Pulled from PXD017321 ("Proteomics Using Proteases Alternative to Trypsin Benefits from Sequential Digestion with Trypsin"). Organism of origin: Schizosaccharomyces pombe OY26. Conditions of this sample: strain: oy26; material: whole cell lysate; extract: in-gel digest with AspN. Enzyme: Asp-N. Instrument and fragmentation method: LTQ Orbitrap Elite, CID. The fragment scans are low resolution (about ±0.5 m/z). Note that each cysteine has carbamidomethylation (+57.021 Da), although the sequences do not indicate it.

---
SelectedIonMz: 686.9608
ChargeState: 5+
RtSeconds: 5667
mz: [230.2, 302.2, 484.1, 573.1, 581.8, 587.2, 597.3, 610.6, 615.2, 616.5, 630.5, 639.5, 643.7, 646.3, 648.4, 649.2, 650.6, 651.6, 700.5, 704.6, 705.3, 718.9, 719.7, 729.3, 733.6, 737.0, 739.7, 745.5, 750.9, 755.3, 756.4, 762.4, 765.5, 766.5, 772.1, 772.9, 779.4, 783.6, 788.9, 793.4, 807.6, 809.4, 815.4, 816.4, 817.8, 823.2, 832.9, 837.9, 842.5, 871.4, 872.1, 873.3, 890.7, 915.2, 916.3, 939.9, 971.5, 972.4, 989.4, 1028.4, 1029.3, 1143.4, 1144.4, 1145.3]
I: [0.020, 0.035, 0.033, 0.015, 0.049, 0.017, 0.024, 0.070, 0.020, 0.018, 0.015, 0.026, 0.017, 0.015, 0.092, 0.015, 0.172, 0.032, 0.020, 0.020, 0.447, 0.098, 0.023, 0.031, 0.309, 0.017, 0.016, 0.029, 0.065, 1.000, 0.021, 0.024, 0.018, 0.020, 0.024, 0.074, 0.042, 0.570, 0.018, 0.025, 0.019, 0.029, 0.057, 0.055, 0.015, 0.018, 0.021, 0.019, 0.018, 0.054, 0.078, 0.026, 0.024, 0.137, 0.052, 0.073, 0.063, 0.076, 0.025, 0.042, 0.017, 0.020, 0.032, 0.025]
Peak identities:
871.4	y14++
915.2	y15++
648.4	y16+++
718.9	y18+++
302.2	b3
615.2	b6
762.4	b7
989.4	b9
729.3	y6-NH3
484.1	b5-H2O
597.3	b6-H2O
972.4	b9-NH3
733.6	b19-H2O+++
Suggested sequence: DGELSIFARQCVLLSPCLRMLPKEHYGLK
Posterior probability: 90%
PTMs: only the fixed ones; Chemical formula: C152H248N42O42S3; Monoisotopic mass: 3429.7723 Da; Explained intensity: 21%; Bond coverage: 8 of 28; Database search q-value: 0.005; Organism: Schizosaccharomyces pombe; Order not shown by the fragments: D1-E3, L4-I6, A8-R9, Q10-C11, V12-L13, P16-K29